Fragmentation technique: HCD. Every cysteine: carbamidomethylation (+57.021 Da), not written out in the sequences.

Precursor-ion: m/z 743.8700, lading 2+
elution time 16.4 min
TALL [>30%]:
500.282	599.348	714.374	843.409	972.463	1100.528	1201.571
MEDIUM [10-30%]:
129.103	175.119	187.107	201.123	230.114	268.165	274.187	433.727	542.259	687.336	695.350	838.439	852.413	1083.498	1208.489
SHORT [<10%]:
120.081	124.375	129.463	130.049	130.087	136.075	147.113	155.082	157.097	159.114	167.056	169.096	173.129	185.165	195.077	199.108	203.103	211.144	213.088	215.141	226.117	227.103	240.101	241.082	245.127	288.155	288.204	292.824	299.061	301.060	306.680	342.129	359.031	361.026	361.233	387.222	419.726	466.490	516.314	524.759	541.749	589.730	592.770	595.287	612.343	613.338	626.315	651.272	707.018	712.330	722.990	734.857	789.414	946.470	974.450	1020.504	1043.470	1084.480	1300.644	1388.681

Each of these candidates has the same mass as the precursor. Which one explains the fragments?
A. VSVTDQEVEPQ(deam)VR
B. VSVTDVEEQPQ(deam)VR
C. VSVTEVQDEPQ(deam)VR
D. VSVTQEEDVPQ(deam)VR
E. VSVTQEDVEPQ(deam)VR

D
b and y ions matched in the spectrum: 8 for A, 8 for B, 8 for C, 12 for D and 10 for E.

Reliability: confident, 99%
Identified fragments: y1 = 175.119, y2 = 274.187, y4 = 500.282, y5 = 599.348, y6 = 714.374, y7 = 843.409, y8 = 972.463, y9 = 1100.528, y10 = 1201.571, y11 = 1300.644, b2 = 187.107, b4 = 387.222, y9-NH3 = 1083.498, y9-H2O^2 = 541.749, y9-NH3^2 = 542.259, y10-NH3^2 = 592.770, b2-H2O = 169.096, b3-H2O = 268.165, b6-H2O = 626.315, a2 = 159.114, prec-H2O^2 = 734.857, int(VT-CO) = 173.129, int(PQ(deam)-CO) = 199.108, int(VT) = 201.123, int(PQ(deam)) = 227.103, int(TQ) = 230.114, int(SVT) = 288.155